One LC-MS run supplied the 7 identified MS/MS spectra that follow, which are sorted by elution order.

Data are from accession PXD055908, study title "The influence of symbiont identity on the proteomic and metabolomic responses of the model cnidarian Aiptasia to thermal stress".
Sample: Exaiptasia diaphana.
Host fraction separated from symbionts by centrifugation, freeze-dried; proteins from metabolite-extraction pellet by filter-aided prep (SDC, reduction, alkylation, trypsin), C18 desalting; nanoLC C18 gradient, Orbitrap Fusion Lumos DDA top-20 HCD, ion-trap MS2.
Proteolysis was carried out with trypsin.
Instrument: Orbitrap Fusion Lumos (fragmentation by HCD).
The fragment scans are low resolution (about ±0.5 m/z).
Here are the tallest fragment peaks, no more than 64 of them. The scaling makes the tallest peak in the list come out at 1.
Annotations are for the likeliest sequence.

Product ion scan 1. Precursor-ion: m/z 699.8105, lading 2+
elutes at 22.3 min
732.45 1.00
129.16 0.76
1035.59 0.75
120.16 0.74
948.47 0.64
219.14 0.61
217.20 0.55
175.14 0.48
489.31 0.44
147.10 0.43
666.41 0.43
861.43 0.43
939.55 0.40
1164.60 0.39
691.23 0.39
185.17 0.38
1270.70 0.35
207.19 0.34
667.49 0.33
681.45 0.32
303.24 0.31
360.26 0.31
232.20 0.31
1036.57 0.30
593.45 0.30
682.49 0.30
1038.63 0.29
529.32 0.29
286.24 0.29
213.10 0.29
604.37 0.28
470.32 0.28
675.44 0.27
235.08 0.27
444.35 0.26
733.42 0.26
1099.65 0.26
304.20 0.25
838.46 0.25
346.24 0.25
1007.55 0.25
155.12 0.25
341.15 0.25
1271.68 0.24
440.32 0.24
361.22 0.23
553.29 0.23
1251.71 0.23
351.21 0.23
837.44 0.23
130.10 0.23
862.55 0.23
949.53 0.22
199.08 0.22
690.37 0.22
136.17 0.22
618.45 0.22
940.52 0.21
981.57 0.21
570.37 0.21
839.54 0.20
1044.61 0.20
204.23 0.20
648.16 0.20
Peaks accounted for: y1 +R at 175.14 | y4 +NLS at 489.31 | y5 +D at 604.37 | y6 +A at 675.44 | y7 +G at 732.45 | y8 +E at 861.43 | y9 +S at 948.47 | y10 +S at 1035.59 | y11 +E at 1164.60 | y12 +S at 1251.71 | b2 +FS at 235.08 | b2-H2O at 217.20 | b3-H2O at 346.24 | a2 at 207.19 | precursor-H2O^2+ at 691.23 | y7 isotope at 733.42 | y8 isotope at 862.55 | y9 isotope at 949.53 | y10 isotope at 1036.57
Call: FSESSEGADNLSR
How sure: very high
Other candidates: none in contention
Mods: none | Chemical formula: C56H87N17O25 | Precursor error: +0.4 ppm

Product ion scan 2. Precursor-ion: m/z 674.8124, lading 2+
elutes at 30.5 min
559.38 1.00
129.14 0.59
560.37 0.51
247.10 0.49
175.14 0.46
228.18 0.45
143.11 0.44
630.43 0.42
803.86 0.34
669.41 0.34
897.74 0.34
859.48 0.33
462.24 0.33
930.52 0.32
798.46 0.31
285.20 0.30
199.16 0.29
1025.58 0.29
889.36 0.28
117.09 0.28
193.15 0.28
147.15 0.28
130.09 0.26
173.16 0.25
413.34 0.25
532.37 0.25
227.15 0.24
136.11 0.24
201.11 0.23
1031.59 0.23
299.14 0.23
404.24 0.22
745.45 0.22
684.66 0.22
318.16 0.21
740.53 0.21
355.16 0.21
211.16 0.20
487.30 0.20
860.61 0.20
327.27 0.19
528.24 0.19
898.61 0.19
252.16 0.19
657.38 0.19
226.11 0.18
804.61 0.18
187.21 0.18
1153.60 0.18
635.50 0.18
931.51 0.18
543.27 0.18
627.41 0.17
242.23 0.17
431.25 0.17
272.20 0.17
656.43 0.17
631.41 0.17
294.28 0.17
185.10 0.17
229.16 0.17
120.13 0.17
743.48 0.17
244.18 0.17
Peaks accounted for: y1 +K at 147.15 | y2 +F at 294.28 | y4 +PA at 462.24 | y5 +P at 559.38 | y6 +A at 630.43 | y7 +D at 745.45 | y8 +N at 859.48 | y9 +A at 930.52 | y10 +T at 1031.59 | b2 +MD at 247.10 | b3 +A at 318.16 | y1-H2O at 129.14 | immonium F at 120.13 | y6 isotope at 631.41 | y8 isotope at 860.61 | y9 isotope at 931.51
Call: MDATANDAPPAFK
How sure: very high
Other candidates: none in contention
Mods: none | Chemical formula: C58H89N15O20S | Precursor error: -2.0 ppm

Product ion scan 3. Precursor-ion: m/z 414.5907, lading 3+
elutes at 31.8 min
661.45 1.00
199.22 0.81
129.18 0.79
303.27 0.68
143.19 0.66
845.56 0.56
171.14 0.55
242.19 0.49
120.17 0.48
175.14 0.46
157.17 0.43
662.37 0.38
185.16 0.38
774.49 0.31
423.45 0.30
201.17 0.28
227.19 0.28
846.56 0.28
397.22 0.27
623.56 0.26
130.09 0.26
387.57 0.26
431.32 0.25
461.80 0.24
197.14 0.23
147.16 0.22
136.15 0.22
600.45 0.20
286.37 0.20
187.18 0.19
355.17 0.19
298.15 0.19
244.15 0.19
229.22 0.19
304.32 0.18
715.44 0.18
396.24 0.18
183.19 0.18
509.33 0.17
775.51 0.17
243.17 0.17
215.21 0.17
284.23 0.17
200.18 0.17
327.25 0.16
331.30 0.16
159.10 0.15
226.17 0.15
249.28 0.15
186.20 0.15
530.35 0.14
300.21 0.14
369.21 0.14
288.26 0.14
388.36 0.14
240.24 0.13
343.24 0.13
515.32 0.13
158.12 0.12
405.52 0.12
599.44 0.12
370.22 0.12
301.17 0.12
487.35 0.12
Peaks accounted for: y1 +R at 175.14 | y2 +K at 303.27 | y6 at 661.45 | y6^2+ at 331.30 | y7 +I at 774.49 | y8 +A at 845.56 | y8^2+ at 423.45 | b2 +II at 227.19 | b3 +A at 298.15 | b4 +V at 397.22 | y1-H2O at 157.17 | a2 at 199.22 | y6 isotope at 662.37 | y7 isotope at 775.51 | y8 isotope at 846.56
Call: IIAVAIGSVDKR
How sure: very high
Other candidates: none in contention
Mods: none | Chemical formula: C55H100N16O16 | Precursor error: -0.0 ppm

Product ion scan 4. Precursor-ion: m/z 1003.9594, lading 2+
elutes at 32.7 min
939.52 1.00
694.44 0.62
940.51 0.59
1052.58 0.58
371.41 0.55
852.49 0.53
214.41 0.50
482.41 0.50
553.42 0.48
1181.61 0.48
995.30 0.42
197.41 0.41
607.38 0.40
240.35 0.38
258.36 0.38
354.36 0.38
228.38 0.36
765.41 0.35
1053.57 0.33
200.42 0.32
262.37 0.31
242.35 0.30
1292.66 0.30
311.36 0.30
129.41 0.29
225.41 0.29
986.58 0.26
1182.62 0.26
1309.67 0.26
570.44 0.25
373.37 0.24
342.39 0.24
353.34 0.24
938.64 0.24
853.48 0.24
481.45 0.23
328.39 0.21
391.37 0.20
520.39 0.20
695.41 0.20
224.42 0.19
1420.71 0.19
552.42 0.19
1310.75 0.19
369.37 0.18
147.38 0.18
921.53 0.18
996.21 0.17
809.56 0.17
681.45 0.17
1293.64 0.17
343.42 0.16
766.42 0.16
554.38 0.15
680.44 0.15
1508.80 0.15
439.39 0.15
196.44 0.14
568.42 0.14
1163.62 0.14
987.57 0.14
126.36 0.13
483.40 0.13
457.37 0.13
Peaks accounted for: y1 +K at 147.38 | y2 +D at 262.37 | y3 +E at 391.37 | y4 +E at 520.39 | y5 +S at 607.38 | y6 +S at 694.44 | y7 +A at 765.41 | y8 +S at 852.49 | y9 +S at 939.52 | y10 +L at 1052.58 | y11 +E at 1181.61 | y12 +Q at 1309.67 | y14 +AQ at 1508.80 | b2 +QL at 242.35 | b3 +E at 371.41 | b5 +QA at 570.44 | y3-H2O at 373.37 | y9-H2O at 921.53 | y11-H2O at 1163.62 | y12-NH3 at 1292.66 | y13-NH3 at 1420.71 | b3-H2O at 353.34 | b3-NH3 at 354.36 | b4-H2O at 481.45 | b4-NH3 at 482.41 | b5-H2O at 552.42 | b5-NH3 at 553.42 | b6-H2O at 680.44 | b6-NH3 at 681.45 | b7-NH3 at 809.56 | b8-NH3 at 938.64 | a2 at 214.41 | precursor-H2O^2+ at 995.30 | b4-NH3 isotope at 483.40 | b5-NH3 isotope at 554.38 | y6 isotope at 695.41 | y7 isotope at 766.42 | y8 isotope at 853.48 | y9 isotope at 940.51 | y10 isotope at 1053.57 | y11 isotope at 1182.62 | y12-NH3 isotope at 1293.64 | y12 isotope at 1310.75
Call: QLEQAQQELSSASSEEDK
How sure: very high
Other candidates: none in contention
Mods: none | Chemical formula: C80H131N23O37 | Precursor error: -1.7 ppm

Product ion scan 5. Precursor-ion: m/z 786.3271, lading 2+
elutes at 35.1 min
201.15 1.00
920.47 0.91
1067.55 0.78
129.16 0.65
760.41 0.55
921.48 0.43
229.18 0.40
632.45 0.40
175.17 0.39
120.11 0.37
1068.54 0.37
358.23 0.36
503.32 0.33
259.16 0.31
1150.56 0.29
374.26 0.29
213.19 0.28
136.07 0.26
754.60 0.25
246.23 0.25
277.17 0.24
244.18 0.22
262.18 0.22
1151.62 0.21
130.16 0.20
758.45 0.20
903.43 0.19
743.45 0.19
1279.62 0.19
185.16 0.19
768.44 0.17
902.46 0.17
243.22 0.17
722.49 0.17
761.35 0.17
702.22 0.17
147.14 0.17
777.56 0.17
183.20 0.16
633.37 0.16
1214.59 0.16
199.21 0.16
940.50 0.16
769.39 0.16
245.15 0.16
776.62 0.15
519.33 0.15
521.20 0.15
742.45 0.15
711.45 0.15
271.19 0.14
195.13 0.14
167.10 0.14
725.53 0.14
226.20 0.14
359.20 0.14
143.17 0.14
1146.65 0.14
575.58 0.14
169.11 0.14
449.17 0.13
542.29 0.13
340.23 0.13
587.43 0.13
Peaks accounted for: y1 +R at 175.17 | y2 +A at 246.23 | y3 +Q at 374.26 | y4 +E at 503.32 | y5 +E at 632.45 | y6 +Q at 760.41 | y7 +C[+57.0215] at 920.47 | y8 +F at 1067.55 | y9 +M[+15.9949] at 1214.59 | b2 +DI at 229.18 | b3 +E at 358.23 | b7 at 940.50 | y6-H2O at 742.45 | y7-H2O at 902.46 | y7-NH3 at 903.43 | b3-H2O at 340.23 | a2 at 201.15 | precursor-H2O^2+ at 777.56 | immonium F at 120.11 | y5 isotope at 633.37 | y6 isotope at 761.35 | y7 isotope at 921.48 | y8 isotope at 1068.54
Call: DIEM[+15.9949]FC[+57.0215]QEEQAR
How sure: very high
Other candidates: none in contention
Mods: oxidation on M4 and carbamidomethylation on C6 | Chemical formula: C63H98N18O25S2 | Precursor error: +0.3 ppm

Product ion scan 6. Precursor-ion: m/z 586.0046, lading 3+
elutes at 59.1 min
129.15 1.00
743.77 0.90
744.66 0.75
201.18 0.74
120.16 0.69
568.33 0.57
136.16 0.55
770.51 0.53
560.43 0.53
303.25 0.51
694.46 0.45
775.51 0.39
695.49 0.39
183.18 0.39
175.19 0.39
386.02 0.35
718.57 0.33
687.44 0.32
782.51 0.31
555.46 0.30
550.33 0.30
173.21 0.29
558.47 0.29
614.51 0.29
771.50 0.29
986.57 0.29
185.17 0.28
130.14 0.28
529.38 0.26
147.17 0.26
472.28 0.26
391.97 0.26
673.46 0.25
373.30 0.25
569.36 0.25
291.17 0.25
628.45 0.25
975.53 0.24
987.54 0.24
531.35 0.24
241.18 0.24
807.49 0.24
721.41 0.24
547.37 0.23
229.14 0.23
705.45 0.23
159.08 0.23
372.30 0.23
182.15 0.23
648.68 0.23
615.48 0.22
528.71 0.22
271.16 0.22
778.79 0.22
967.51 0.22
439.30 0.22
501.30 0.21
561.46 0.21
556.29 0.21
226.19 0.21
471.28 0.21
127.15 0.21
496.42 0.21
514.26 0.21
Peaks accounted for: y1 +K at 147.17 | y3 +GS at 291.17 | y6 +GVL at 560.43 | y7 +L at 673.46 | y8 +P at 770.51 | y8^2+ at 386.02 | y13^2+ at 648.68 | y15^2+ +FL at 778.79 | b2 +VT at 201.18 | b7 at 775.51 | b9 +PN at 986.57 | y1-H2O at 129.15 | b2-H2O at 183.18 | b6-NH3 at 687.44 | a2 at 173.21 | immonium F at 120.16 | y6 isotope at 561.46 | y8 isotope at 771.50
Call: VTFLKDAPNPLGVLGSK
How sure: very high
Other candidates: none in contention
Mods: none | Chemical formula: C81H134N20O23 | Precursor error: -0.6 ppm

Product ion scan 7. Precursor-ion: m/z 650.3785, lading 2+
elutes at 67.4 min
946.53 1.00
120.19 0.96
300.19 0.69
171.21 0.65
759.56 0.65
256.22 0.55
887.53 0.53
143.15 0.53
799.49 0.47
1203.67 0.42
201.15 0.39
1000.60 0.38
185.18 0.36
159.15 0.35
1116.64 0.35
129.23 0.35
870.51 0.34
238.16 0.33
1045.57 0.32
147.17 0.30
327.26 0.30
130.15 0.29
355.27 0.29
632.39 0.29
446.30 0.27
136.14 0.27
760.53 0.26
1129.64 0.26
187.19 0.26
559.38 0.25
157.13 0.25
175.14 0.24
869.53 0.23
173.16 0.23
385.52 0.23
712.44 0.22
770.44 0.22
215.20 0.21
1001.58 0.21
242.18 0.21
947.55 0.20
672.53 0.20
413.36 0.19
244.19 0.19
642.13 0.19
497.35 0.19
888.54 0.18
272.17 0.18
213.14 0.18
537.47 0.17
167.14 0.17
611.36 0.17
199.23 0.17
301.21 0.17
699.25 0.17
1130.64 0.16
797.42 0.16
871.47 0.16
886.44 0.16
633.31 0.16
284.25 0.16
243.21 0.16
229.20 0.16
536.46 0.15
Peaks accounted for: y1 +K at 147.17 | y4 +DAL at 446.30 | y5 +I at 559.38 | y6 +L at 672.53 | y7 +S at 759.56 | y8 +Q at 887.53 | y9 +L at 1000.60 | y10 +E at 1129.64 | b2 +VA at 171.21 | b3 +E at 300.19 | b4 +L at 413.36 | y1-H2O at 129.23 | y2-H2O at 242.18 | y8-H2O at 869.53 | b6-NH3 at 611.36 | a2 at 143.15 | a3 at 272.17 | y7 isotope at 760.53 | y8 isotope at 888.54 | y9 isotope at 1001.58 | y10 isotope at 1130.64
Call: VAELQSLIDALK
How sure: very high
Other candidates: none in contention
Mods: none | Chemical formula: C58H102N14O19 | Precursor error: -1.6 ppm